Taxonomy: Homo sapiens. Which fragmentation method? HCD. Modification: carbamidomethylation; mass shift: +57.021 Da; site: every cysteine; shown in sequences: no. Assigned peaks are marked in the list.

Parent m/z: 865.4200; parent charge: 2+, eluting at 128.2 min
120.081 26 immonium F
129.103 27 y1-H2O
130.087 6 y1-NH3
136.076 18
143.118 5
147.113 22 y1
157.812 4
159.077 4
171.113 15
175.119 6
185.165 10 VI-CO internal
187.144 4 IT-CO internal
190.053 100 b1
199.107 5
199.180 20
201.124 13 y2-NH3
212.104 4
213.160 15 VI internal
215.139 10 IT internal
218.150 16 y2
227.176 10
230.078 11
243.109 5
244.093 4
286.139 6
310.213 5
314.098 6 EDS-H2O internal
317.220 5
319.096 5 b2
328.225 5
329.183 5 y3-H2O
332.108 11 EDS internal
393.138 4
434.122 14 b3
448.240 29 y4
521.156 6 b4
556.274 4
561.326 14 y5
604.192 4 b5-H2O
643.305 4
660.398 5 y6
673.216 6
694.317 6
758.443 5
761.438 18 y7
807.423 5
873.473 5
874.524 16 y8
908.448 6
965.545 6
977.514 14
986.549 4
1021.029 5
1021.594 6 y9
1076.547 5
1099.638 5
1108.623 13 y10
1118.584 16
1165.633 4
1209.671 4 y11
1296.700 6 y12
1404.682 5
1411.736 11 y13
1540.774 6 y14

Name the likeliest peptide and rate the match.
[+42.0106]-M[+15.9949]EDSTSFITVITEAK - 0.90